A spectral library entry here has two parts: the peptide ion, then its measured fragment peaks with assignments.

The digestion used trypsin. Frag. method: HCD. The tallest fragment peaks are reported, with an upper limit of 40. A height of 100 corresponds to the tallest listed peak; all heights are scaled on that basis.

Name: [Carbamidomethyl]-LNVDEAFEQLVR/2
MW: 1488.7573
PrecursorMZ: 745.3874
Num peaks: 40
120.0806 29 immonium F
129.1020 20
130.0856 6
136.0758 10
143.1177 100 a1
147.1127 8
155.0811 7
159.0760 7
166.0863 9
167.0922 6
171.1129 9 b1
173.1282 45
174.0662 14
175.1188 13 y1
177.1018 6
183.1125 6
198.1231 23
201.1229 21
213.1233 6
219.0751 13
240.1337 23
242.1849 7
254.1488 6
258.1449 12
270.1439 12
281.1118 14
285.1548 44 b2
323.1716 9
325.1382 6
341.1818 19
359.2632 7
543.2531 7
643.4098 6
790.4808 7
791.4399 11 y6
862.4742 12 y7
991.5176 13 y8
1106.5474 13 y9
1107.5316 8
1205.5951 7
Confidence: good, 85%